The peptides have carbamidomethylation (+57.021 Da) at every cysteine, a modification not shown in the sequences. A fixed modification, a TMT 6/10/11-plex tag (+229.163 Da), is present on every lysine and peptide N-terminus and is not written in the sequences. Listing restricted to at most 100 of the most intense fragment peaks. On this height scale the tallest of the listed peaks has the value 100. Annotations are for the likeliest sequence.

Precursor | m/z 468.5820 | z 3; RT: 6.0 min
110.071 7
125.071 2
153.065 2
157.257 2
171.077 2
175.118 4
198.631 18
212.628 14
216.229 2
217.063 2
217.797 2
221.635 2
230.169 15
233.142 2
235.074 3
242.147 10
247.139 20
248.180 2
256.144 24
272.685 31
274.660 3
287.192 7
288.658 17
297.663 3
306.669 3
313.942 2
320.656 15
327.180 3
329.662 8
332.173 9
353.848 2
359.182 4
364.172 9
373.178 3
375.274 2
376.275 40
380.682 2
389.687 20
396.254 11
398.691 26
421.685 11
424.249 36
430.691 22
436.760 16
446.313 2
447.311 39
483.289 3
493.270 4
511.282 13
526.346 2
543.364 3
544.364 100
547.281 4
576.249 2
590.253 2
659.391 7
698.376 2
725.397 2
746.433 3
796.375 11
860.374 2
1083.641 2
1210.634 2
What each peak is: 376.275: y1 +K | 447.311: y2 +A | 544.364: y3 +P | 272.685: y3²⁺ | 659.391: y4 +D | 287.192: b1 +G | 424.249: b2 +H | 212.628: b2²⁺ | 511.282: b3 +S | 256.144: b3²⁺ | 329.662: b4²⁺ +M[Oxidation] | 373.178: b5²⁺ +S | 860.374: b6 +D | 430.691: b6²⁺ | 493.270: b3-H2O | 247.139: b3-H2O²⁺ | 320.656: b4-H2O²⁺ | 364.172: b5-H2O²⁺ | 796.375: b6-CH4SO | 421.685: b6-H2O²⁺ | 396.254: a2 | 483.289: a3 | 217.063: int. SM[Oxidation]-H2O | 235.074: int. SM[Oxidation] | 110.071: imm H | 230.169: cleaved tag
Best match: GHSM[Oxidation]SDPAK, 99%
PTMs: oxidation on M4
Error: -2.8 ppm
Intensity explained: 71%
Backbone bonds with an ion: 8 of 8
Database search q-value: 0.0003
Measured neutral mass: 1402.724 Da

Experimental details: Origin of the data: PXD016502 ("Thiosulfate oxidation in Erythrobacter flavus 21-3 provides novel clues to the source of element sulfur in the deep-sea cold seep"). The sample was taken from Qipengyuania flava. Sample details: strain: 21-3; genome: CP032228; material: cells; genotype: wild type; medium: 2216E marine broth in artificial seawater. The proteins underwent trypsin digestion. Run on Q Exactive Plus, fragmented with HCD.